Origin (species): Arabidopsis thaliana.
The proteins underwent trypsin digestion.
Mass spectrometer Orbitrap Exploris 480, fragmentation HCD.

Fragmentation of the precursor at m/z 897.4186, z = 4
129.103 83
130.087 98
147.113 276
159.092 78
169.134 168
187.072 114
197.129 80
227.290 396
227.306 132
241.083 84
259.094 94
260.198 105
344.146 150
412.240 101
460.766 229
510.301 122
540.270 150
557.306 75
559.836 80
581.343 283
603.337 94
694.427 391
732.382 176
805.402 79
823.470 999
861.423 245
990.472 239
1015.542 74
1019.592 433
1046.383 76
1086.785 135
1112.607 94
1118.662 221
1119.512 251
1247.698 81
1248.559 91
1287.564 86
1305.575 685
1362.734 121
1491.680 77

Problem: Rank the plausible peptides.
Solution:
  VREPVIEPVVEDVEDSTDSSVGEEEEEDDLIK (0.99)

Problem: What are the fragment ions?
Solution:
  147.113 y1
  260.198 y2
  603.337 y5
  732.382 y6
  861.423 y7
  990.472 y8
  1119.512 y9
  1248.559 y10
  1305.575 y11
  1491.680 y13
  581.343 b5
  694.427 b6
  823.470 b7
  412.240 b7++
  460.766 b8++
  1019.592 b9
  510.301 b9++
  1118.662 b10
  559.836 b10++
  1247.698 b11
  1362.734 b12
  129.103 y1-H2O
  130.087 y1-NH3
  1287.564 y11-H2O
  169.134 int. PV-CO
  187.072 int. GE
  197.129 int. PV
  241.083 int. EE-H2O
  259.094 int. EE
  344.146 int. VED
  540.270 int. PVVED

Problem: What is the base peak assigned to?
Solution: m/z 823.470 = b7; the first 7 residues (VREPVIE), charge 1+.

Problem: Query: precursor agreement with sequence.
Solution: The theoretical value, m/z 897.4218, yields a relative error of -3.6 ppm.

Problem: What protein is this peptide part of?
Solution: Similarity to ribosomal protein 30S subunit (Q9FLV3), residues 254 to 285 (shared; other genes: 1).